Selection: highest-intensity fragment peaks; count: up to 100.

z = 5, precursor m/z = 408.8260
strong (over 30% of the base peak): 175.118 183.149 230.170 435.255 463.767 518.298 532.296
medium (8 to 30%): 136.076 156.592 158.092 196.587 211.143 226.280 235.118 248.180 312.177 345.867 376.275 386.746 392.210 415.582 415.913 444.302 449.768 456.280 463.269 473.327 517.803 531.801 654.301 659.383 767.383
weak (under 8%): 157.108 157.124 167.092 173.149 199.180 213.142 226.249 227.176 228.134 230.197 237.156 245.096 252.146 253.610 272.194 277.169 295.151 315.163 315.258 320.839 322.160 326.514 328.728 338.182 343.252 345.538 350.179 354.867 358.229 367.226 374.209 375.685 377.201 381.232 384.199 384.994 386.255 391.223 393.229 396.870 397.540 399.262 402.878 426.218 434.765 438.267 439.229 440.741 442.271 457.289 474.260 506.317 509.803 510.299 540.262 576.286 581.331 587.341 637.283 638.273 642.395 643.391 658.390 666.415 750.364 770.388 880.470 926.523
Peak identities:
y1 +R	175.118
y2 +H	312.177
y2^2	156.592
y3 +N	426.218
y4 +N	540.262
y5 +N	654.301
y6 +L	767.383
y6^2	384.199
y7 +I	880.470
y7^2	440.741
y8^3 +P	326.514
b2^2 +[+229.1629]-SR	237.156
b6^2	435.255
b7 +G	926.523
b7^2	463.767
b8^2 +H	532.296
y1-H2O	157.108
y1-NH3	158.092
y2-NH3	295.151
y5-NH3	637.283
y6-NH3	750.364
y6-NH3^2	375.685
b2-NH3	456.280
b3-NH3^2	277.169
b4-NH3	666.415
internal PILN	438.267
tag ion	230.170
Likeliest peptide: [+229.1629]-SRPLAN[+0.9840]GHPILNNNHR
ID confidence: 95%
Chemical formula: C84[13C]4H143N30[15N]O25 | Precursor error: -1.9 ppm | Intensity explained: 45% | Protein: Ceramide synthase 2 (CERS2, Q96G23) | Species: Homo sapiens | Measured neutral mass: 2039.094 Da | Stretches of unproven order: S1-R2, P3-N6

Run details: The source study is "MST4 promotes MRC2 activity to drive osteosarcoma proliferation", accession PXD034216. The sample was prepared from Homo sapiens. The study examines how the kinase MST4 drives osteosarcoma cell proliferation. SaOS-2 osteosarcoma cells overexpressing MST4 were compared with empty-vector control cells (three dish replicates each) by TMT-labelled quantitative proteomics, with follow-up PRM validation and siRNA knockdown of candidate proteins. Proteins were digested with trypsin. Spectra were recorded on Orbitrap Fusion using HCD fragmentation.